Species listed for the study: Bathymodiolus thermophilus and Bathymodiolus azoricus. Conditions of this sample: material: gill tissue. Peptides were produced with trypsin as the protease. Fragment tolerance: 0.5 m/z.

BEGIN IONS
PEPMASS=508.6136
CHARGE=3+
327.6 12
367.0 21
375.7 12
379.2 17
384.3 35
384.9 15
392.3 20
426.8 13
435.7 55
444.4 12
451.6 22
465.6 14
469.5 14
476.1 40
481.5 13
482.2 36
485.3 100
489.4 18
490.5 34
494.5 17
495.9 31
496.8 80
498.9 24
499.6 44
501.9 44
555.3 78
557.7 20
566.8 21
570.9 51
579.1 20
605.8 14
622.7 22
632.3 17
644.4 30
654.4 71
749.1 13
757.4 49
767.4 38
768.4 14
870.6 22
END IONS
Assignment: QVGVPYILVYMNK (99%)
Formula: C72H114N16O18S | Calculated monoisotopic mass: 1522.8218 Da | Precursor error: -1.8 ppm | Matched intensity: 53% | Cleavages seen: 8 of 12 | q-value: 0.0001
Peak identities: 392.3 y3 | 555.3 y4 | 654.4 y5 | 767.4 y6 | 570.9 y9++ | 481.5 b5 | 644.4 b6 | 757.4 b7 | 379.2 b7++ | 870.6 b8 | 435.7 b8++ | 485.3 b9++ | 566.8 b10++ | 632.3 b11++ | 426.8 b8-H2O++ | 384.3 b4 or y6++ | 768.4 y6 iso1